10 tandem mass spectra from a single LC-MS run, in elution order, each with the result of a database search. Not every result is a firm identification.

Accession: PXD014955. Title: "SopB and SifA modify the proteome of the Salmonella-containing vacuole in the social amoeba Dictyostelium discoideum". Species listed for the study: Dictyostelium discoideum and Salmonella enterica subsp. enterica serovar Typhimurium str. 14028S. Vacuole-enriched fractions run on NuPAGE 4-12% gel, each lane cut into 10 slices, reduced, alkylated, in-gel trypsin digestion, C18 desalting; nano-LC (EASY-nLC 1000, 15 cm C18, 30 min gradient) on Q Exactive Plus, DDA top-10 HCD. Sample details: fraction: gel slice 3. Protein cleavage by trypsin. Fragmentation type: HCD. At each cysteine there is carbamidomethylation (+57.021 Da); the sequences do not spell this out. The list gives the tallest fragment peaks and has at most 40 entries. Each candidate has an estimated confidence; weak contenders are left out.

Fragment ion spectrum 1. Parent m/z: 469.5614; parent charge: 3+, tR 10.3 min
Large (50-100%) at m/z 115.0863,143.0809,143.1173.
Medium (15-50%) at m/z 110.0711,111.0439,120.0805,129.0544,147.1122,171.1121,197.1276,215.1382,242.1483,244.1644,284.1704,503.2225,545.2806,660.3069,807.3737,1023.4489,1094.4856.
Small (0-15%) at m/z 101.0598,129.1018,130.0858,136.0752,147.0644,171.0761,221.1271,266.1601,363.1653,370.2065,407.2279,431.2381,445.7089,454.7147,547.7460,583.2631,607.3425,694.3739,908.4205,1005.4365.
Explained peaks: y1 +K 147.1122, y2 +H 284.1704, y3 +F 431.2381, y4 +N 545.2806, y5 +D 660.3069, y6 +F 807.3737, y7 +T 908.4205, y7^2+ 454.7147, y8 +S(fo) 1023.4489, y9 +A 1094.4856, y9^2+ 547.7460, y10^2+ +A 583.2631, b2 +AA 143.0809, b3 +V 242.1483, y1-18 129.1018, y1-17 130.0858, y2-18 266.1601, y7-18^2+ 445.7089, y8-18 1005.4365, y8-18^2+ 503.2225, a2 115.0863, AV-28 internal 143.1173, AV internal 171.1121, imm. H 110.0711, imm. F 120.0805
Suggested sequence: AAVAAS(fo)TFDNFHK
Confidence: 90%
Mods: formylation on S6; Explained intensity: 72%; Neutral mass: 1405.662 Da

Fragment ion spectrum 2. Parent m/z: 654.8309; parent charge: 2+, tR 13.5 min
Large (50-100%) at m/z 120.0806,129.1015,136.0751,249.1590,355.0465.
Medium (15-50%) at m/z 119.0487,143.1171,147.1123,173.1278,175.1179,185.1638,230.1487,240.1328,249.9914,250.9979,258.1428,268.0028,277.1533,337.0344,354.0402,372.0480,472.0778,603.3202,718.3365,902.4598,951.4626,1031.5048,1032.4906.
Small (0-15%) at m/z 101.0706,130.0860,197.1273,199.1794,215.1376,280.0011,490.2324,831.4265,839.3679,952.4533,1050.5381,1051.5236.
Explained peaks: y1 +R 175.1179, y4 +SNN 490.2324, y5 +I 603.3202, y6 +D 718.3365, y7 +L 831.4265, y8 +A 902.4598, y9 +E 1031.5048, b2 +YL 277.1533, a2 249.1590, imm. Y 136.0751
Suggested sequence: YLEALDISNNR isolated at M+1
Confidence: 90%
Mods: none; Explained intensity: 31%; Neutral mass: 1307.647 Da (M+1 peak)

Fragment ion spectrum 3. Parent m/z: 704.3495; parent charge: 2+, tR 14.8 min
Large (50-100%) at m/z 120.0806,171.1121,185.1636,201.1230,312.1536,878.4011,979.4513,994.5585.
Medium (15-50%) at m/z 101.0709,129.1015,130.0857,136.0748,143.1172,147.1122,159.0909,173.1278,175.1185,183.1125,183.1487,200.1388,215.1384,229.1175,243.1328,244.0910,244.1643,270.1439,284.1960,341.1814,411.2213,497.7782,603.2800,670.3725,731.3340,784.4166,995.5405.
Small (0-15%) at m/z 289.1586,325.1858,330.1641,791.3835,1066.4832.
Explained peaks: y1 +R 175.1185, y5 603.2800, y6 +Q 731.3340, y7 +F 878.4011, y8 +T 979.4513, b2 +(fo)-SI 229.1175, b3 +T 330.1641, b3-18 312.1536, b4-18 411.2213, a2 201.1230, imm. Q 101.0709, imm. F 120.0806
Suggested sequence: (fo)-SITVTFQNGEQR
Confidence: 35%
Runners-up: SIT(fo)VTFQNGEQR 30%; S(fo)ITVTFQNGEQR 20%; other 15%
The doubt is over which residue is modified.
Neutral mass: 1406.684 Da

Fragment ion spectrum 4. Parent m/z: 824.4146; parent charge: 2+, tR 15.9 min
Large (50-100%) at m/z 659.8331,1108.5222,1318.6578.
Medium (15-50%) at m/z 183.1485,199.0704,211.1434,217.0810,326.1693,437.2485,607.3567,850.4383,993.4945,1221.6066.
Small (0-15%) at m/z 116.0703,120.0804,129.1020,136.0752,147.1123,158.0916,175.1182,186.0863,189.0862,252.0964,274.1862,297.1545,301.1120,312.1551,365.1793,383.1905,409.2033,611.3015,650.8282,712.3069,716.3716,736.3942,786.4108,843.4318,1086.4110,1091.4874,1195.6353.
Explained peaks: y1 +R 175.1182, y2 +V 274.1862, y3 +Y 437.2485, y5 +GI 607.3567, y6 +E 736.3942, y7 +N 850.4383, y8 +E(me) 993.4945, y9 +D 1108.5222, y10 +L 1221.6066, y10^2+ 611.3015, y11 +P 1318.6578, y11^2+ 659.8331, y12^2+ +I 716.3716, b2 +ES 217.0810, y1-17 158.0916, y9-17 1091.4874, y11-18^2+ 650.8282, b2-18 199.0704, b3-18 312.1551, b4-18 409.2033, a2 189.0862, IP-28 internal 183.1485, IP internal 211.1434, NEG internal 301.1120, PLD internal 326.1693, PLDE(me)NE internal 712.3069, imm. Y 136.0752
Suggested sequence: ESIPLDE(me)NEGIYVR
Confidence: 90%
Mods: methylation on E7; Explained intensity: 87%; Neutral mass: 1646.815 Da

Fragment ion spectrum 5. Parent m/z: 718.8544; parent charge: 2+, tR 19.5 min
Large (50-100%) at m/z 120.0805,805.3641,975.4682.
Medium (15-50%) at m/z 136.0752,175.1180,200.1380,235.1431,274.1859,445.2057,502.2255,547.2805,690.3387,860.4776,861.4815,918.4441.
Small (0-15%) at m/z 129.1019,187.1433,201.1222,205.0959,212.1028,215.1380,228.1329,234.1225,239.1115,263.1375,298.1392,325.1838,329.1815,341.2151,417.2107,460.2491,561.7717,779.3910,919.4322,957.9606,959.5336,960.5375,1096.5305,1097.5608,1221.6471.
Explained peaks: y1 +R 175.1180, y2 +V 274.1859, y4 +GE 460.2491, y5 +S 547.2805, y6 +E(me) 690.3387, y7 +D 805.3641, y8 +L 918.4441, y9 +G 975.4682, y10^2+ +F 561.7717, b3-17 298.1392, b4-17 445.2057, b5-17 502.2255, FG internal 205.0959, imm. F 120.0805
Suggested sequence: QSVFGLDE(me)SGEVR
Confidence: 90%
Mods: methylation on E8; Explained intensity: 64%; Neutral mass: 1435.694 Da

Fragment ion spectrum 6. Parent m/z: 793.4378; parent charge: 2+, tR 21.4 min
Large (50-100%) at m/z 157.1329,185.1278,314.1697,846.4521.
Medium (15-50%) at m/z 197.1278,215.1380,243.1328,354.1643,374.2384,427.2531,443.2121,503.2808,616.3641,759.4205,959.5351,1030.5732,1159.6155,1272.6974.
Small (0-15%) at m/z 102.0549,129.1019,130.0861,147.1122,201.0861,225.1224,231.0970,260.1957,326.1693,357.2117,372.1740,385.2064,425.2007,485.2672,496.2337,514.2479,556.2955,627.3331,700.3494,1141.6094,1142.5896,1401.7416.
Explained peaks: y1 +K 147.1122, y2 +L 260.1957, y3 +N 374.2384, y4 +E 503.2808, y5 +I 616.3641, y6 +E(me) 759.4205, y7 +S 846.4521, y8 +L 959.5351, y9 +A 1030.5732, y10 +E 1159.6155, y11 +I 1272.6974, y12 +E 1401.7416, b2 +AI 185.1278, b3 +E 314.1697, b4 +I 427.2531, b5 +E 556.2955, b6 +A 627.3331, y1-18 129.1019, y1-17 130.0861, y3-17 357.2117, y4-18 485.2672, y10-18 1141.6094, y10-17 1142.5896, a2 157.1329, EA internal 201.0861, IE-28 internal 215.1380, IE-18 internal 225.1224, SE(me) internal 231.0970, IE internal 243.1328, EIE-18 internal 354.1643, EIE internal 372.1740, EIEA internal 443.2121, imm. E 102.0549
Suggested sequence: AIEIEALSE(me)IENLK
Confidence: 90%
Mods: methylation on E9; Explained intensity: 92%; Neutral mass: 1584.861 Da

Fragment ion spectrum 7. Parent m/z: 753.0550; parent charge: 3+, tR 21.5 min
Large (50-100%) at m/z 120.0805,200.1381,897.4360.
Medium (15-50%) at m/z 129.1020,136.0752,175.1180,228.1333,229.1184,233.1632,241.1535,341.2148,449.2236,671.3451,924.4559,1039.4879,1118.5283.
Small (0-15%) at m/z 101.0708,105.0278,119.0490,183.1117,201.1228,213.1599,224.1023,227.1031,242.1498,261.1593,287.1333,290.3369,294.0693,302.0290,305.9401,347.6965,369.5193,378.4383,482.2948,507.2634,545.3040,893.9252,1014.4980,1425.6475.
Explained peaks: y1 +R 175.1180, y4 +EQL 545.3040, y7 +QHN 924.4559, y8 +D 1039.4879, y12 1425.6475, y15^2+ +TFL 893.9252, y17^2+ +LQ 1014.4980, b2 +NL 228.1333, b3 +L 341.2148, a2 200.1381, SL-18 internal 183.1117, SL internal 201.1228, LD internal 229.1184, FL-28 internal 233.1632, LQ internal 242.1498, FL internal 261.1593, imm. Q 101.0708, imm. F 120.0805
Suggested sequence: NLLQTFLDASLDQHNEQLR isolated at M+2
Confidence: 90%
Mods: none; Explained intensity: 56%; Neutral mass: 2256.143 Da (M+2 peak)

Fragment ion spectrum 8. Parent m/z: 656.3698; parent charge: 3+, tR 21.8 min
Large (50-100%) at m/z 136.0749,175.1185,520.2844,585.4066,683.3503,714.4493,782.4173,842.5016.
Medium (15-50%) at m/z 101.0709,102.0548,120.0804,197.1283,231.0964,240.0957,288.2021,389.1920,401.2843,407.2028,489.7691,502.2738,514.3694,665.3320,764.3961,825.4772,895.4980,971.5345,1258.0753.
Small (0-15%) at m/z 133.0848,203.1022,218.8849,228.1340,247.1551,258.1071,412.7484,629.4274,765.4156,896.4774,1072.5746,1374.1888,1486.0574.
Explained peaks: y1 +R 175.1185, y2 +L 288.2021, y3 +L 401.2843, y4 +L 514.3694, y5 +A 585.4066, y6 +E 714.4493, y7 +Q 842.5016, b3 +(ac)-IHN 407.2028, b4 +I 520.2844, b5 +Y 683.3503, b6 +V 782.4173, b7 +L 895.4980, y7-17 825.4772, y7-18^2+ 412.7484, b3-18 389.1920, b4-18 502.2738, b5-18 665.3320, b8-18^2+ 489.7691, TE-28 internal 203.1022, NI internal 228.1340, TE internal 231.0964, EQ-18 internal 240.0957, EQ internal 258.1071, imm. Q 101.0709, imm. E 102.0548, imm. Y 136.0749
Suggested sequence: (ac)-IHNIYVLTEQEALLLR
Confidence: 90%
Mods: acetylation on the N-terminus; Explained intensity: 81%; Neutral mass: 1966.088 Da

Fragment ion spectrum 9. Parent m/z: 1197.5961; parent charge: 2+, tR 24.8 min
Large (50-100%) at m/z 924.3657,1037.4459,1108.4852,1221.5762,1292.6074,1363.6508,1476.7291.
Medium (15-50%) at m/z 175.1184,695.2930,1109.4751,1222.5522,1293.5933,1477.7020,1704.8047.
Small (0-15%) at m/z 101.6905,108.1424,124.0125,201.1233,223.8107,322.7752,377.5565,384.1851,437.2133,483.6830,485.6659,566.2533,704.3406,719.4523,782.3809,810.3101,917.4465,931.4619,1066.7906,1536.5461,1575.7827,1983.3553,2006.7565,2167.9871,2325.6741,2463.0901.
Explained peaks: y1 +R 175.1184, y3 +FD 437.2133, y4 +E 566.2533, y5 +E 695.2930, y7 +ND 924.3657, y8 +L 1037.4459, y9 +A 1108.4852, y10 +L 1221.5762, y11 +A 1292.6074, y12 +A 1363.6508, y13 +L 1476.7291, y14 +V 1575.7827, b10 917.4465, b5-18 384.1851, VT internal 201.1233
Suggested sequence: GGVTSSSLEVLAALALNDEEFDR isolated at M+1
Confidence: 99%
Mods: none; Explained intensity: 66%; Neutral mass: 2393.178 Da (M+1 peak)

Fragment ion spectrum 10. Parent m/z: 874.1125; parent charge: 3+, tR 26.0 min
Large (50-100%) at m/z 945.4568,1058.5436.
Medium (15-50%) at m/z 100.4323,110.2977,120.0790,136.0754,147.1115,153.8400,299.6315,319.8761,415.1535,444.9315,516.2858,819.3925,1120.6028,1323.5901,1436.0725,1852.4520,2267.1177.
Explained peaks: y4 516.2858, y8 945.4568, y9 +I 1058.5436, b7 819.3925, imm. Y 136.0754
Suggested sequence: DAYQELVLLCNQIISENVVNQR isolated at M+2
Confidence: 55%
Runners-up: other 45%
Neutral mass: 2619.316 Da (M+2 peak)